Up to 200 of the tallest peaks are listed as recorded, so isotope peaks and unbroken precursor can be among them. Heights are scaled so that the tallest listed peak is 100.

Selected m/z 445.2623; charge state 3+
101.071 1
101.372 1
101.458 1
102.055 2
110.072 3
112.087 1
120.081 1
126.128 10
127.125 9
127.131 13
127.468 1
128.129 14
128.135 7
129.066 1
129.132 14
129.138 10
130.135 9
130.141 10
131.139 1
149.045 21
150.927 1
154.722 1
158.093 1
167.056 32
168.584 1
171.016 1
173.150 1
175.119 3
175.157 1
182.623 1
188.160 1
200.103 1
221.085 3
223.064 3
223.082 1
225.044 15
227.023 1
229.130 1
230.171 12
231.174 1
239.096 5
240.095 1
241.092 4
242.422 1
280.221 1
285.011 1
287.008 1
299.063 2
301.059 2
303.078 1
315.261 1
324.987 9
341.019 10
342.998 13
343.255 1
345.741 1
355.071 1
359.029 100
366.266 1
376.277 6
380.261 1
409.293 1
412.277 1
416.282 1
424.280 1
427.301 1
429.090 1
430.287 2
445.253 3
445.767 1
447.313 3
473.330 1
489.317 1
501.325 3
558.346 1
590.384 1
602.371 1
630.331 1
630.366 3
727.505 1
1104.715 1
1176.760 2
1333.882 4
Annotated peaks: 129.132 is reporter ion, 128.129 is reporter ion, 127.131 is reporter ion, 230.171 is intact tag, 126.128 is reporter ion, 130.141 is reporter ion, 129.138 is reporter ion, 130.135 is reporter ion, 127.125 is reporter ion, 128.135 is reporter ion, 376.277 is y1, 447.313 is y2, 501.325 is b3, 630.366 is b4, 102.055 is E immonium, 430.287 is b2, 558.346 is y3-NH3, 231.174 is intact tag isotope, 343.255 is b1, 131.139 is reporter ion, 602.371 is a4, 473.330 is a3, 101.071 is Q immonium, 315.261 is a1, 412.277 is b2-H2O
Leading candidate: [TMT6plex]-LSAEEQAK[TMT6plex]
How sure: 0.90
Theoretical neutral mass: 1332.7655 Da
Mass error: -0.3 ppm
Intensity explained: 34%
Cleavages seen: 6 of 7
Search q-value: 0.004
Taxon: Homo sapiens
Residues the ladder does not order: E5-Q6

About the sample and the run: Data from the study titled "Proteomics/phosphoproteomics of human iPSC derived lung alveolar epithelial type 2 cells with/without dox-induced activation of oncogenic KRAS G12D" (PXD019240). Material from Homo sapiens was analysed. Sample conditions: strain: iPSC line with NKX2-1 GFP and SFTPC tdTomato reporters; material: iPSC-derived alveolar epithelial type 2 cells; genotype: doxycycline-inducible KRAS G12D in AAVS1; extract: whole proteome; tmt mix: doxycycline vs vehicle. Proteins were subjected to digestion with trypsin. MS/MS acquired on Q Exactive HF-X. These are deconvoluted peaks, so an ion of higher charge, the precursor included, can appear at its 1+ m/z.